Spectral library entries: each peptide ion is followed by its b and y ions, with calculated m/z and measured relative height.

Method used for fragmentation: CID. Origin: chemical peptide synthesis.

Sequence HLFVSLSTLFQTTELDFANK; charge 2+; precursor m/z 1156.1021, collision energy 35
1614.801;999 [y14]
1313.637;669 [y11]
998.567;559 [b9]
1527.769;470 [y13]
1814.917;470 [y16]
697.403;410 [b6]
1273.694;390 [b11]
1727.885;390 [y15]
1832.943;380 [b16]
1913.985;380 [y17]
1038.510;360 [y9]
707.372;300 [y6]
937.463;290 [y8]
1145.635;270 [b10]
1426.721;250 [y12]
1717.916;250 [b15]
479.261;240 [y4]
836.415;240 [y7]
784.435;230 [b7]
594.288;220 [y5]
1166.569;190 [y10]
1374.742;190 [b12]
1604.832;160 [b14]
497.287;150 [b4]
1031.031;150 [y18^2]
1980.011;130 [b17]
398.219;110 [b3]
584.319;110 [b5]
1475.789;100 [b13]
885.483;90 [b8]
738.398;60 [b13^2]
990.509;60 [b17^2]
1083.049;50 [b19^2]
637.351;40 [b11^2]
916.975;40 [b16^2]
1026.028;40 [b18^2]
859.462;30 [b15^2]
802.920;20 [b14^2]
864.446;20 [y15^2]
907.962;20 [y16^2]

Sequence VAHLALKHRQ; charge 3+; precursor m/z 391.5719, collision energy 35
501.801;999 [y8^2]
537.320;599 [y9^2]
433.272;416 [y7^2]
440.236;333 [y3]
376.730;233 [y6^2]
220.622;216 [y3^2]
605.377;133 [b6]
492.293;100 [b5]
171.113;83 [b2]
308.172;83 [b3]
513.820;83 [b9^2]
367.240;67 [b7^2]
284.669;50 [y4^2]
303.178;50 [y2]
341.211;50 [y5^2]
435.769;50 [b8^2]
147.076;33 [y1]
568.331;33 [y4]
752.453;33 [y6]
421.256;17 [b4]
733.472;17 [b7]

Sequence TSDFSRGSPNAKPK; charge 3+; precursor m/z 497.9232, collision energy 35
652.341;999 [y12^2]
477.778;400 [y9^2]
695.857;200 [y13^2]
594.828;120 [y11^2]
654.393;90 [y6]
189.087;70 [b2]
327.700;70 [y6^2]
521.294;60 [y10^2]
419.688;40 [b8^2]
624.802;40 [b12^2]
838.369;40 [b8]
304.114;30 [b3]
443.298;20 [y4]
557.341;20 [y5]
244.166;10 [y2]
468.215;10 [b9^2]
673.328;10 [b13^2]

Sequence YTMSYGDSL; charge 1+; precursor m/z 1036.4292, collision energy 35
554.246;999 [y5]
818.303;979 [b7]
905.335;759 [b8]
772.318;679 [y7]
641.278;659 [y6]
646.254;250 [b5]
703.276;130 [b6]
483.191;80 [b4]
396.159;50 [b3]
334.161;40 [y3]
873.366;40 [y8]
391.182;20 [y4]

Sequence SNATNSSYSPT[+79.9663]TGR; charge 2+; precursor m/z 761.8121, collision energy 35
698.287;999 [y6]
611.255;719 [y5]
861.350;330 [y7]
1035.414;280 [y9]
948.382;270 [y8]
661.275;220 [y12^2]
912.369;220 [b9]
1149.457;170 [y10]
825.337;160 [b8]
514.202;150 [y4]
575.242;140 [b6]
625.756;130 [y11^2]
1250.505;120 [y11]
662.274;90 [b7]
333.188;80 [y3]
488.210;80 [b5]
718.296;70 [y13^2]
374.167;60 [b4]
232.140;50 [y2]
273.119;50 [b3]
1291.484;40 [b12]
1009.422;30 [b10]
474.695;20 [y8^2]
1321.542;20 [y12]
1348.505;20 [b13]
518.211;10 [y9^2]